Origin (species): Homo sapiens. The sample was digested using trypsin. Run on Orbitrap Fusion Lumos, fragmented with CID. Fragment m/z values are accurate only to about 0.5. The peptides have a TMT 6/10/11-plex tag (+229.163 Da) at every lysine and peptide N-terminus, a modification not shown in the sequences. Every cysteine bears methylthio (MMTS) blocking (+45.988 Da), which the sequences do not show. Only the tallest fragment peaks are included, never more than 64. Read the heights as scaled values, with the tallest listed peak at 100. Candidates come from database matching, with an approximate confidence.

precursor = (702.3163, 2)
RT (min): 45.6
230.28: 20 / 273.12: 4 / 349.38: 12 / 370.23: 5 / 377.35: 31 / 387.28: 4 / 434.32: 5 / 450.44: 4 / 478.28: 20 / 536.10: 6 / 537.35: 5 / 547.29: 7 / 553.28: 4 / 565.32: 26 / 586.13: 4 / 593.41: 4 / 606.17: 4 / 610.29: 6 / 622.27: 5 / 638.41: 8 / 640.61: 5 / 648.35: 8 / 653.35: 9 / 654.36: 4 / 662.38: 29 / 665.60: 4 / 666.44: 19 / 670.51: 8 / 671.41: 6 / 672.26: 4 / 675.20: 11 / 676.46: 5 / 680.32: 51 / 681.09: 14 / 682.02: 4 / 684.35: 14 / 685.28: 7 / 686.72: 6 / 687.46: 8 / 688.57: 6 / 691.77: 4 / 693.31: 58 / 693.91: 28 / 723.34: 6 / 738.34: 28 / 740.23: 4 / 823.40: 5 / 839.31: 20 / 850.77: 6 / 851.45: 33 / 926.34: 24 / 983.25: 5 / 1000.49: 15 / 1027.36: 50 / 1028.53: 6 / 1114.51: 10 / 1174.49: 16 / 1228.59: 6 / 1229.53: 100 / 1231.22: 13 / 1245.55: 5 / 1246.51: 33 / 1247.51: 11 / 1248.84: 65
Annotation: y4 at 553.28; y6 +GQ at 738.34; y7 +T at 839.31; y8 +S at 926.34; y9 +T at 1027.36; b1 +F at 377.35; b2 +T at 478.28; b3 +S at 565.32; b4 +T at 666.44; b5 +G at 723.34; b6 +Q at 851.45; b7 +C at 1000.49; b8 +N at 1114.51; b9 +D at 1229.53; y2-NH3 at 273.12; y4-NH3 at 536.10; b3-H2O at 547.29; b4-H2O at 648.35; a1 at 349.38; a2 at 450.44; a4 at 638.41; a6 at 823.40; precursor-H2O++ at 693.31; y9 isotope at 1028.53
First choice: FTSTGQCNDR [almost certain, 99%]
Calculated monoisotopic mass: 1402.6172 Da | Precursor error: +0.6 ppm | Share of listed intensity explained: 53% | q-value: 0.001 | Source protein: Fibrillin-1 (FBN1, P35555) | Organism: Homo sapiens